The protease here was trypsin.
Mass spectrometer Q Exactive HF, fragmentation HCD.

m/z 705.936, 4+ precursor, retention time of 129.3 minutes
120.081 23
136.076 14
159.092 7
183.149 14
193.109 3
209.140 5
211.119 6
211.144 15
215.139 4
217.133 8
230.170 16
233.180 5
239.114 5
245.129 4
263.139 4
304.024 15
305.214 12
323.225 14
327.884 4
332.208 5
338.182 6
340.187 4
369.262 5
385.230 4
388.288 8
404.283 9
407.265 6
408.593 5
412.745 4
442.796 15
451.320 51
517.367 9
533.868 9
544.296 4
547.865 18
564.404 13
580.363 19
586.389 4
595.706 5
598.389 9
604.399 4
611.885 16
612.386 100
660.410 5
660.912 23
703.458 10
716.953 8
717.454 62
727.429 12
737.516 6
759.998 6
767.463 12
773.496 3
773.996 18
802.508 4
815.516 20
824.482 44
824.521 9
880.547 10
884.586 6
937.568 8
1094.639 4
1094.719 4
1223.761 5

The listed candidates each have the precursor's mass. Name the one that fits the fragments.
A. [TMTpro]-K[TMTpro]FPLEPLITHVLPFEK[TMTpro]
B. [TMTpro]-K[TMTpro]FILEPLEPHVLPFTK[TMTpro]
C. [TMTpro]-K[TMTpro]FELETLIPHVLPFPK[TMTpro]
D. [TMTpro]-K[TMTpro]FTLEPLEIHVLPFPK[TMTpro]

It's A: [TMTpro]-K[TMTpro]FPLEPLITHVLPFEK[TMTpro].

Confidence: 99%
Annotation: y1 (451.320) | y2 (580.363) | y3 (727.429) | y4 (824.482) | y4++ (412.745) | y5 (937.568) | b1 (737.516) | b1++ (369.262) | b2 (884.586) | b2++ (442.796) | b4 (1094.719) | b4++ (547.865) | b5 (1223.761) | b5++ (612.386) | b6++ (660.912) | b7++ (717.454) | b8++ (773.996) | b9++ (824.521) | b10+++ (595.706) | b9-H2O++ (815.516) | int(PL-CO) (183.149) | int(TH-CO) (211.119) | int(PL) (211.144) | int(IT) (215.139) | int(FP-CO) (217.133) | int(TH) (239.114) | int(FP) (245.129) | int(THV) (338.182) | int(PLE) (340.187) | immonium F (120.081) | tag ion (305.214)